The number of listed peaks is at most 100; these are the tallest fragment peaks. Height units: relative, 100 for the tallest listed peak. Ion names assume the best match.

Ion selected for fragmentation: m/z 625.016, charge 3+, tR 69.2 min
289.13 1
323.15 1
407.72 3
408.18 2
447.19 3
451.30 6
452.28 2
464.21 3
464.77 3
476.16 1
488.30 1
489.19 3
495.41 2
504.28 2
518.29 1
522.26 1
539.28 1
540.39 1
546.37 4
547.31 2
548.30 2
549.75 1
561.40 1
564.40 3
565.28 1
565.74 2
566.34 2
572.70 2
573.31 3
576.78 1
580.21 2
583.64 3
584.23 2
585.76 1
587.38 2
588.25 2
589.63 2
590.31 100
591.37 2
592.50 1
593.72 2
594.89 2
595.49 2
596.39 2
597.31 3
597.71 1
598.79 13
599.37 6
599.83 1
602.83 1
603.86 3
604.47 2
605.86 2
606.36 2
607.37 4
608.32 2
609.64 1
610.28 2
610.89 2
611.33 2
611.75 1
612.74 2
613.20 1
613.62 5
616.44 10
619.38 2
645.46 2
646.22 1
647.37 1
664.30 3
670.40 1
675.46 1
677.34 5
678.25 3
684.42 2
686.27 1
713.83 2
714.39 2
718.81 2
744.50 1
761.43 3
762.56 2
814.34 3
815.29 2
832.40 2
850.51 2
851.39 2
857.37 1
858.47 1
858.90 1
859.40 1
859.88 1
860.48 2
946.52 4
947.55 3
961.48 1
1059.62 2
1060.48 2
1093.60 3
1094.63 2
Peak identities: 447.19: y4, 546.37: y5, 677.34: y6, 814.34: y7, 407.72: y7++, 464.21: y8++, 645.46: b3, 946.52: b6, 1059.62: b7, 598.79: b8++, 664.30: b9++, 590.31: b8-H2O++ or b8-NH3++, 547.31: y5 isotope, 815.29: y7 isotope, 947.55: b6 isotope
Putative IDs:
1) (tmtpro)-VLQVSDIHMVSGQR (fairly confident)
Mods: a TMTpro tag on the N-terminus
Explained intensity: 47%
Backbone bonds with an ion: 6 of 13
Observed mass: 1872.026 Da
Order not fixed by the main ion series: V1-Q3, V4-D6, S11-R14

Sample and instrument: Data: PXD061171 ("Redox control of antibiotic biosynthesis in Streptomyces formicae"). Sample from Streptomyces formicae. Sample conditions: material: whole-cell biomass; medium: SFM agar; time: 5 days growth. Proteins were proteolysed with trypsin. The measurements used Orbitrap Eclipse as the mass spectrometer and CID for fragmentation. Fragment m/z values are accurate only to about 0.5.